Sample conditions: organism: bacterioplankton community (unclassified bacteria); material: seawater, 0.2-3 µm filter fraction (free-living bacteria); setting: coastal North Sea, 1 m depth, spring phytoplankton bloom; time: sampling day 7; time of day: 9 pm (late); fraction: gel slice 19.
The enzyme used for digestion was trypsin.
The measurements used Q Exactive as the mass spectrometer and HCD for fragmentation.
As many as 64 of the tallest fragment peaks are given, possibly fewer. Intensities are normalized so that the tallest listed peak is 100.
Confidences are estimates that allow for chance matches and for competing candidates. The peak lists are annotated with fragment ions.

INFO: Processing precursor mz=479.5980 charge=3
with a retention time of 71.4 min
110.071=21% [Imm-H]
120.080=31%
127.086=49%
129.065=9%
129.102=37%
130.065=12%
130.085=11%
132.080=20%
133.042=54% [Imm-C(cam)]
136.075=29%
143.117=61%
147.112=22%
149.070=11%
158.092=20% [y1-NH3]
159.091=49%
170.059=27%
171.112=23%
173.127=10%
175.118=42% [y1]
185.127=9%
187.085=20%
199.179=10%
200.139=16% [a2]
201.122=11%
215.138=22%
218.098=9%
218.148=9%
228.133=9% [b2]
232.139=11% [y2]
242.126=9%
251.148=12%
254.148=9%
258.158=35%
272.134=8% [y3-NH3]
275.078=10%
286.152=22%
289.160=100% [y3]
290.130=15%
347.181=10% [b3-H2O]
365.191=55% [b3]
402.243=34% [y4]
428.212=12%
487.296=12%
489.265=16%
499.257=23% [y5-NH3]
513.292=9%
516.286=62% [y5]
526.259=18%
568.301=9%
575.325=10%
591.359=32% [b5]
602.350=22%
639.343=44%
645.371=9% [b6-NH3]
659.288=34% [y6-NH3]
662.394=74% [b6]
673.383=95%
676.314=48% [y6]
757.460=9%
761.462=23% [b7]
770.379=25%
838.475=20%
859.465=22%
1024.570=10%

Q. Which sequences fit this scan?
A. NLHIIAVC(+57.02)NIGGR
Match confidence: 0.99
Alternative assignments: none in contention